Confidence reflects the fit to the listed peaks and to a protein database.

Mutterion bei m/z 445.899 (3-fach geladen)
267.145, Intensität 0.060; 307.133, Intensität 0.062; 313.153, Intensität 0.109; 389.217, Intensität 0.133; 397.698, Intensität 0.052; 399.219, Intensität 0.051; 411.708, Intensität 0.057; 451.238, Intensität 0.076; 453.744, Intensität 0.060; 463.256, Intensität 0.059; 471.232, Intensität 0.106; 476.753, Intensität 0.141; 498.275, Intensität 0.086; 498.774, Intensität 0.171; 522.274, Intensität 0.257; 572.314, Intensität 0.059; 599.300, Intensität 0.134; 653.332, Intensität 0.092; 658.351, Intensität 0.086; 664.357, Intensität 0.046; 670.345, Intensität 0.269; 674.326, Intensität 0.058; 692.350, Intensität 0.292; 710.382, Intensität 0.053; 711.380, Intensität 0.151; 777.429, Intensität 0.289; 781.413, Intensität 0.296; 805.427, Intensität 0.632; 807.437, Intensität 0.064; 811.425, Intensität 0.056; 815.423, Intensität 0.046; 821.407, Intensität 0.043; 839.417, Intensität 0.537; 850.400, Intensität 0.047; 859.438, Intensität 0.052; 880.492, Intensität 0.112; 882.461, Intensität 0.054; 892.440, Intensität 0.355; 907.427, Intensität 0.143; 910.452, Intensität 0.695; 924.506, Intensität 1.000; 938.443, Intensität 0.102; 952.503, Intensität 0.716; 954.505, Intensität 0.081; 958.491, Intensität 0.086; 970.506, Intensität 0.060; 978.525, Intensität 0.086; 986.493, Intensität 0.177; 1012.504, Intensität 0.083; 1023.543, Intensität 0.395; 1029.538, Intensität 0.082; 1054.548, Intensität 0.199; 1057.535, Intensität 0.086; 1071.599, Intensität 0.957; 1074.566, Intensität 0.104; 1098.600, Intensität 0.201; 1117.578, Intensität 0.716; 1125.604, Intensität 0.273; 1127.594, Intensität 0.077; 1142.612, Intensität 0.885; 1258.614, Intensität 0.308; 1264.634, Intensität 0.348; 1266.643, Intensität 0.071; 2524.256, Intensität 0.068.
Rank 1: AFFRMKELFF
Conf.: high
PTMs: none; Formula: C67H94N14O13S; Calculated monoisotopic mass: 1334.6846 Da; Matched intensity: 32%; Cleavages seen: 8 of 9; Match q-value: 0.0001; Protein: CCR4-NOT transcription complex subunit 8 (CNOT8, Q9UFF9); Position in protein: 237-246; Species: Homo sapiens; Residues whose order the peaks leave open: none
Peak assignments:
952.503 y7-H2O
1117.578 y8
910.452 b7
1023.543 b8
892.440 b7-H2O
1264.634 y9
781.413 b6
522.274 b4
476.753 y7-H2O 2+
313.153 y2
653.332 b5
451.238 int FFR
970.506 y7
882.461 a7

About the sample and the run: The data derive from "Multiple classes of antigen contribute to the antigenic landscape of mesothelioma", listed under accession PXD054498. The sample was taken from Homo sapiens. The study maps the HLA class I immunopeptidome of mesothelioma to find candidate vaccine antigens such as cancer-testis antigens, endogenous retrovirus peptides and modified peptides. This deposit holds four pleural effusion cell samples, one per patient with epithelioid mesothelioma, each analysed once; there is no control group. Conditions of this sample: material: pleural effusion cells; clinical group: epithelioid malignant pleural mesothelioma; extract: HLA class I peptides (W6/32 immunoprecipitation). The spectra come from peptides that were not subjected to protease digestion. Spectra were acquired on Bruker Daltonics timsTOF series.